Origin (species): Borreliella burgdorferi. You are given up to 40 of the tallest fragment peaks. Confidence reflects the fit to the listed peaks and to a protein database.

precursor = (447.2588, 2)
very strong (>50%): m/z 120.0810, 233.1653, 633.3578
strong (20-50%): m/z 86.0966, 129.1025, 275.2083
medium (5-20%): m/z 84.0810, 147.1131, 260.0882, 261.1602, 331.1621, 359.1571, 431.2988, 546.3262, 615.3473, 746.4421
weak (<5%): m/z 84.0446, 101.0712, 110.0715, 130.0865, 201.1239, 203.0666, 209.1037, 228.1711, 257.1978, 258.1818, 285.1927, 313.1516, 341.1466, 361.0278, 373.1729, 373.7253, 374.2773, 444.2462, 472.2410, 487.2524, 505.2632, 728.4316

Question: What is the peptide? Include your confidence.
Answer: {"FIKN[Deamidated]DKK": "99%"}

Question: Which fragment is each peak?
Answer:
- imm(K-NH3), 84.0810
- imm(L/I), 86.0966
- imm(F), 120.0810
- y(1)-H2O, 129.1025
- y(1)-NH3, 130.0865
- y(1), 147.1131
- a(2), 233.1653
- y(2)-H2O, 257.1978
- y(2)-NH3, 258.1818
- b(2), 261.1602
- y(2), 275.2083
- internal KN[Deamidated]D, 359.1571
- y(6)++, 373.7253
- internal IKN[Deamidated]D, 472.2410
- b(4)-NH3, 487.2524
- y(4), 505.2632
- y(5)-H2O, 615.3473
- y(5), 633.3578
- y(6)-H2O, 728.4316
- y(6), 746.4421

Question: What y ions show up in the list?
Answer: y1, y2, y4, y5 and y6.

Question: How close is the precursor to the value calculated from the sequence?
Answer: Error in ppm: +1.4 (calculated m/z 447.2582).

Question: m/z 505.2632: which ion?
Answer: m/z 505.2632 represents y(4), namely the last 4 residues (NDKK), charge 1+.